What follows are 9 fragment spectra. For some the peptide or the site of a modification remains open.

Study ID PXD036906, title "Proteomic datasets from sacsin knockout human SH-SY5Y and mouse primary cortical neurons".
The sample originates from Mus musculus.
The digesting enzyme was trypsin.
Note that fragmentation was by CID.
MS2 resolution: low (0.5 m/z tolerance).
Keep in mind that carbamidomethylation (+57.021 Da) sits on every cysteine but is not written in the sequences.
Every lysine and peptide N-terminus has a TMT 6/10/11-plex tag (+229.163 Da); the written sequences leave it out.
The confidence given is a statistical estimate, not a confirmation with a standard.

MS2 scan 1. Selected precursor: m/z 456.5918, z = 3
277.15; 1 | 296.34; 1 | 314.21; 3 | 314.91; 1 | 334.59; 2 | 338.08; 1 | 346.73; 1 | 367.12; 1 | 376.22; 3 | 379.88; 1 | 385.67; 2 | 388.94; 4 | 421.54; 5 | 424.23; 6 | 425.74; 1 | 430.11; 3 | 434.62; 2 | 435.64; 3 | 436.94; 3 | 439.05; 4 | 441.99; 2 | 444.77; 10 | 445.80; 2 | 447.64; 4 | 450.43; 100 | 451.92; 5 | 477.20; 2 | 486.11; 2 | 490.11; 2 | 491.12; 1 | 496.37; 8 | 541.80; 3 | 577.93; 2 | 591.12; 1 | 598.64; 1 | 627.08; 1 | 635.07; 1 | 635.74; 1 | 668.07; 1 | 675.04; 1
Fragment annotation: -
ID: unassigned
Observed mass: 1366.754 Da

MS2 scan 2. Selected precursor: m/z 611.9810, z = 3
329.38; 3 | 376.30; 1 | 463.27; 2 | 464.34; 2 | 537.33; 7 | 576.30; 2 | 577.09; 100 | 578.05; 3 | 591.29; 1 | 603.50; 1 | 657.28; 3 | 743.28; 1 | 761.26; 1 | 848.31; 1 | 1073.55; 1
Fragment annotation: -
ID: no confident match
Observed mass: 1832.921 Da

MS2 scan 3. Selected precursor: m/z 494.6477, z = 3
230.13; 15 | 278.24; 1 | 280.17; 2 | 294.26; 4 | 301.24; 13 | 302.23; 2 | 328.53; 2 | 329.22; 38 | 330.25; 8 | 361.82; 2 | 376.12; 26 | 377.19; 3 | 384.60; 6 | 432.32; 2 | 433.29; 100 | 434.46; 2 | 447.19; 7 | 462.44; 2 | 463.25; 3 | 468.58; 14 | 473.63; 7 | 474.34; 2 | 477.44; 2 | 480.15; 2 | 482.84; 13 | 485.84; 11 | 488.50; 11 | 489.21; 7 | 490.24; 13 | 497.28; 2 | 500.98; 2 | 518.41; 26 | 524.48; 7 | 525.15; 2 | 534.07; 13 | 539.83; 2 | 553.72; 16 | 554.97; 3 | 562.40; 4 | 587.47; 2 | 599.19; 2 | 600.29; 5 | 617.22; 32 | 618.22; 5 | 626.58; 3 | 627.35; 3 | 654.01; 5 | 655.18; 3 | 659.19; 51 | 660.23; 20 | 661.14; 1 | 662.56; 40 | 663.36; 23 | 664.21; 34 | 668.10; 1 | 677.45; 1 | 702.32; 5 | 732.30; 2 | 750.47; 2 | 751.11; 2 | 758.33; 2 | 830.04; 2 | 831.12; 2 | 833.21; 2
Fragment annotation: -
ID: none found
Observed mass: 1480.921 Da

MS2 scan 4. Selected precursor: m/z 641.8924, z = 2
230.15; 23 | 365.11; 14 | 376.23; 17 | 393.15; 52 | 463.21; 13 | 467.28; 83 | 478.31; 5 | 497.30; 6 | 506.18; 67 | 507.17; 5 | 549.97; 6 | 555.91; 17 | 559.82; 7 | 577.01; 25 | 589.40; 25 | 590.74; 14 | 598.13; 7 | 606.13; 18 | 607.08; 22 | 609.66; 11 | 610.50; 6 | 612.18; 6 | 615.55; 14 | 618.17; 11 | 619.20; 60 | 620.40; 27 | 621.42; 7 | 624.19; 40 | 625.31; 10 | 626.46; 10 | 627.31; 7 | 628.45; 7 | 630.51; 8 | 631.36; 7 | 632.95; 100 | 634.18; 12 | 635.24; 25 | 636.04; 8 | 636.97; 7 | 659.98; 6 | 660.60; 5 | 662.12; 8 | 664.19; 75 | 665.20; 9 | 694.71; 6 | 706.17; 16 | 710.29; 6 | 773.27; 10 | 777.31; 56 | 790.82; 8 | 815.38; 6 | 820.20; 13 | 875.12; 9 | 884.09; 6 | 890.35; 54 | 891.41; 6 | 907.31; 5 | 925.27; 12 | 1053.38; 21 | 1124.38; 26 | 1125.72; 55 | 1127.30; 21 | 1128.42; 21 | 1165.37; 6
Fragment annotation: 376.23 -> y1+ +K, 463.21 -> y2+ +S, 664.19 -> y4+ +SN, 777.31 -> y5+ +I, 890.35 -> y6+ +L, 393.15 -> b1+ +Y, 506.18 -> b2+ +L, 619.20 -> b3+ +I, 706.17 -> b4+ +S, 820.20 -> b5+ +N, 907.31 -> b6+ +S, 365.11 -> a1+, 632.95 -> parent-H2O++, 507.17 -> b2+ isotope, 620.40 -> b3+ isotope, 665.20 -> y4+ isotope, 891.41 -> y6+ isotope
ID: YLISNSK - 80% or anything else - 20%
Observed mass: 1281.770 Da

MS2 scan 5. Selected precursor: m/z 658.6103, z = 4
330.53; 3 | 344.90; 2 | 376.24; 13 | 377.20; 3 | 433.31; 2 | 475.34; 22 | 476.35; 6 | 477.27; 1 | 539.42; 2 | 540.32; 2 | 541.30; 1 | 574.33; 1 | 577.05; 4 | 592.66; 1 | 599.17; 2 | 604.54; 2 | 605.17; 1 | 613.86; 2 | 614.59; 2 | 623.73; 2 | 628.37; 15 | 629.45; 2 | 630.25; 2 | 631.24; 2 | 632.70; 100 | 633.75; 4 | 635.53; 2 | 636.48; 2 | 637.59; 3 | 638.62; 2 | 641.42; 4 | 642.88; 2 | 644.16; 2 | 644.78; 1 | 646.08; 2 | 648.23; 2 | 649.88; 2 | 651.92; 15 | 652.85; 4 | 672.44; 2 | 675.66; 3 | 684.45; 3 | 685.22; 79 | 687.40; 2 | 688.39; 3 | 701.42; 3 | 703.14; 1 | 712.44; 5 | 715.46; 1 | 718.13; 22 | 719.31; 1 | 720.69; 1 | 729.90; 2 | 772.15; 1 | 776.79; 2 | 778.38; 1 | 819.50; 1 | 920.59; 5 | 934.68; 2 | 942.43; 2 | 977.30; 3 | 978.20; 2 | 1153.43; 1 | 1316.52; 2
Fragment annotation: -
ID: unidentified
Observed mass: 2630.412 Da

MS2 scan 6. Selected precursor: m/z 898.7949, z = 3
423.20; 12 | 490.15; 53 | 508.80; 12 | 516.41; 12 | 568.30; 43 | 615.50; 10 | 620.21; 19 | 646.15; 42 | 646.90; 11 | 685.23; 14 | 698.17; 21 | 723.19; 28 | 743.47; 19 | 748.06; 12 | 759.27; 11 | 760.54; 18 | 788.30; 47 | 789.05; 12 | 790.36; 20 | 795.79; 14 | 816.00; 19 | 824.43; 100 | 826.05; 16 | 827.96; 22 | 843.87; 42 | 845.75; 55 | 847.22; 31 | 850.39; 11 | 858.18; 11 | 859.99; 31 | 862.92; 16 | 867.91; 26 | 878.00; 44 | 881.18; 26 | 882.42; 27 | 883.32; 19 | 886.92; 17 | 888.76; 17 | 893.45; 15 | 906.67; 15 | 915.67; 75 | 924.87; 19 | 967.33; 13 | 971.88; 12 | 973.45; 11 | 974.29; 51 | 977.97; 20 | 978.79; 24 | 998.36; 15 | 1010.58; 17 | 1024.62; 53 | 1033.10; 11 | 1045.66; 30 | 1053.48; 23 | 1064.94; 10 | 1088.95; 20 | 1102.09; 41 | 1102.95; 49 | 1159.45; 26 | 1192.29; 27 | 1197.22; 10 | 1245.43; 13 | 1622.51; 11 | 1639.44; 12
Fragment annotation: -
ID: no reliable match
Observed mass: 2693.363 Da

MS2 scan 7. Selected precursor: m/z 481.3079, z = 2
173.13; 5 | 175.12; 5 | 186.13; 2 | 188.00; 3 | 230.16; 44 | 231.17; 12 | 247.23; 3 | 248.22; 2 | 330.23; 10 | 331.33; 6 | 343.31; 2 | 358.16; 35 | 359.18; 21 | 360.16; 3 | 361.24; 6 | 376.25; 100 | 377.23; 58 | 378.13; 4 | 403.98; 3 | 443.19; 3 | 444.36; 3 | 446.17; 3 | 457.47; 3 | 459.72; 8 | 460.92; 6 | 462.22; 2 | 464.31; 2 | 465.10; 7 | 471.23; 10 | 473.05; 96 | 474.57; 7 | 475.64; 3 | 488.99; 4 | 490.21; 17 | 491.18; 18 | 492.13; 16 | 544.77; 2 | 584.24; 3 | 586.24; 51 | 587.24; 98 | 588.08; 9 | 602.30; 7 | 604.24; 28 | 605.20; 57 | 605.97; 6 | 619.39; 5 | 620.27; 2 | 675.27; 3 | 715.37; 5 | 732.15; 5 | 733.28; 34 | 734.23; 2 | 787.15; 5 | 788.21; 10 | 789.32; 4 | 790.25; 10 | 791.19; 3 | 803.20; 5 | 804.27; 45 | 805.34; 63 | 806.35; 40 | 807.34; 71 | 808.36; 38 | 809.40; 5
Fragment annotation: -
ID: not identified
Observed mass: 960.601 Da

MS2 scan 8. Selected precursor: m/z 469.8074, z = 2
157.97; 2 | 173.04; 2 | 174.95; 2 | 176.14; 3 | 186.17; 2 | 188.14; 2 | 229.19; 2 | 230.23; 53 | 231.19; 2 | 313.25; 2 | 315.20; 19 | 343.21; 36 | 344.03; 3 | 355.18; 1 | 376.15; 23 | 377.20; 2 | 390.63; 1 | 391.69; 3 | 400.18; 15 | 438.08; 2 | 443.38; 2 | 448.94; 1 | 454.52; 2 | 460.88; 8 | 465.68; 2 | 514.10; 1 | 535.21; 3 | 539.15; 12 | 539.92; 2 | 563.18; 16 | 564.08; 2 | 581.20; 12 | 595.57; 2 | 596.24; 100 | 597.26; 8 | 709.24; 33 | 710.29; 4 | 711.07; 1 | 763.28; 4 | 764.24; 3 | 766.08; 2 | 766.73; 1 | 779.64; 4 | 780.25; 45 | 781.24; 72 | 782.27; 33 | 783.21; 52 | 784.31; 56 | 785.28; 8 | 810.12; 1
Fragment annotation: -
ID: not identified
Observed mass: 937.600 Da

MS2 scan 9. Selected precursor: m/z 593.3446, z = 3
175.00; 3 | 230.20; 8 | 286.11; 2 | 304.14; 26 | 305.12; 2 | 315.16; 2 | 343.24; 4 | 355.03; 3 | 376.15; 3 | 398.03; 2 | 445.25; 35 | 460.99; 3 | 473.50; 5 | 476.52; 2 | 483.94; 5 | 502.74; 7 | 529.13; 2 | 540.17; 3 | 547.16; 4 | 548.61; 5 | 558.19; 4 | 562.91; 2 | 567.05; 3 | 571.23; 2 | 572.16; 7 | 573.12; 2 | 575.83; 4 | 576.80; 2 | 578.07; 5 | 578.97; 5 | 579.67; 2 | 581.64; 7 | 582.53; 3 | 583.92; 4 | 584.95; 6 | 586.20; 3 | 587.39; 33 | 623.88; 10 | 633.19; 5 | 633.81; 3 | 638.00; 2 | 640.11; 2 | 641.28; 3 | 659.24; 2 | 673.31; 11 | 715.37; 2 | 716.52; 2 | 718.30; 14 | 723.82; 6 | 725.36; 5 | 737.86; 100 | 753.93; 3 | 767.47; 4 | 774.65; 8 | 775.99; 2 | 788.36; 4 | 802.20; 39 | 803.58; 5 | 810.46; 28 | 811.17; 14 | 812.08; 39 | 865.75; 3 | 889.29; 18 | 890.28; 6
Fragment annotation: 175.00 -> y1+ +R, 304.14 -> y2+ +E, 502.74 -> y6++, 718.30 -> y10++, 343.24 -> b1+ +I, 547.16 -> b3+ +GF, 623.88 -> b7++, 673.31 -> b8++ +V, 737.86 -> b9++ +E, 802.20 -> b10++ +E, 315.16 -> a1+, 445.25 -> y5++ or b6++, 889.29 -> y5+ or b6+, 587.39 -> parent-H2O+++
ID: IGFLNDKVEER - 85% or anything else - 15%
Modifications: only the fixed ones
Elemental formula: C74[13C]8H134N18[15N]2O23
Bond coverage: 7 of 10
Observed mass: 1777.012 Da